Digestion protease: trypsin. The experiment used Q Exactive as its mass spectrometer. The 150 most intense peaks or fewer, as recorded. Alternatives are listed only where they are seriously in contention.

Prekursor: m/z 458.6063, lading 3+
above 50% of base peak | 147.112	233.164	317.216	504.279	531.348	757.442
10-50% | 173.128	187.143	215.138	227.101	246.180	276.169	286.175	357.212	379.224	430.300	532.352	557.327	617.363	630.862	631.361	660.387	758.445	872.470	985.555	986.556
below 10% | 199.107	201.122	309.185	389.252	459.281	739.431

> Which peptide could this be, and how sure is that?
LFKLDPETLAVK, 99%

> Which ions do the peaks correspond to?
  147.112 y1
  187.143 int(TL-28)
  199.107 int(PE-28)
  215.138 int(TL)
  227.101 int(PE)
  233.164 a2
  246.180 y2
  276.169 int(FK)
  286.175 int(TLA)
  309.185 b5(2+)
  317.216 y3
  357.212 int(KLD)
  379.224 y7(2+)
  389.252 b3
  430.300 y4
  504.279 int(FKLD)
  531.348 y5
  532.352 y5 iso1
  557.327 y10(2+)
  617.363 b5
  630.862 y11(2+)
  631.361 y11(2+) iso1
  660.387 y6
  739.431 y7-18
  757.442 y7
  758.445 y7 iso1
  872.470 y8
  985.555 y9
  986.556 y9 iso1

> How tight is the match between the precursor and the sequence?
The mass error is +0.3 ppm, as the calculated m/z is 458.6061.

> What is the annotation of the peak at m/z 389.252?
m/z 389.252 = b3; the first 3 residues (LFK), charge 1+.

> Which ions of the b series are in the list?
b3 and b5.